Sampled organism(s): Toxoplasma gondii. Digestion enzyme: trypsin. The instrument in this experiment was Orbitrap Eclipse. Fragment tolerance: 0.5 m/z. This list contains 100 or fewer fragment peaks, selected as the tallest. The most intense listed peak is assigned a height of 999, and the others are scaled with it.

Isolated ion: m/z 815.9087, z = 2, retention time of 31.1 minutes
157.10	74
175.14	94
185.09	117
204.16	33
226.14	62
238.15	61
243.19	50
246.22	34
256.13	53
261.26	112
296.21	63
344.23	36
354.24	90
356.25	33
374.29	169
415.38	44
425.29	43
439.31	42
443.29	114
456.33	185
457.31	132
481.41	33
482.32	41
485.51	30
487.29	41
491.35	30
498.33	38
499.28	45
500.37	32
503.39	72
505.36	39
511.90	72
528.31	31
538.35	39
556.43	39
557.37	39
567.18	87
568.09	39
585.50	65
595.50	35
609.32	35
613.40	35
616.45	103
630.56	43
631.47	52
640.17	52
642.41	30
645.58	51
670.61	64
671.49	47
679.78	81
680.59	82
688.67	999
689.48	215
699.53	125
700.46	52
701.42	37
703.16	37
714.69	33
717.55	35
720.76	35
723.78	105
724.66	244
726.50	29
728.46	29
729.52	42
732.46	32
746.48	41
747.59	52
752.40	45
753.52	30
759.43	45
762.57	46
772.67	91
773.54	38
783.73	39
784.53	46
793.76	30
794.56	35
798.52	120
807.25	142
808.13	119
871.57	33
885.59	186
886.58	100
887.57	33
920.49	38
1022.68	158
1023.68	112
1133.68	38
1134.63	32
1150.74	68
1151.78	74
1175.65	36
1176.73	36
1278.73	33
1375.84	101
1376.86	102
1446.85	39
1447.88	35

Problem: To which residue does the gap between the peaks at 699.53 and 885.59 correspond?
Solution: The residue mass of tryptophan (W) is 186.08, which matches the gap of 186.06.

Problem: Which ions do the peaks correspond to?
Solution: 175.14 y1+ | 246.22 y2+ | 456.33 y4+ | 585.50 y5+ | 699.53 y6+ | 885.59 y7+ | 443.29 y7++ | 1022.68 y8+ | 1150.74 y9+ | 1278.73 y10+ | 1375.84 y11+ | 688.67 y11++ | 1446.85 y12+ | 772.67 y13++ | 185.09 b2+ | 256.13 b3+ | 481.41 b5+ | 609.32 b6+ | 746.48 b7+ | 1175.65 b10+ | 439.31 y4-NH3+ | 1133.68 y9-NH3+ | 238.15 b3-H2O+ | 728.46 b7-H2O+ | 729.52 b7-NH3+ | 807.25 precursor-H2O++ | 700.46 y6+ isotope | 886.58 y7+ isotope | 1023.68 y8+ isotope | 1134.63 y9-NH3+ isotope | 1376.86 y11+ isotope | 1447.88 y12+ isotope

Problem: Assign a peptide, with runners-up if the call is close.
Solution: SPAPQQHWNEPLAR (near certain)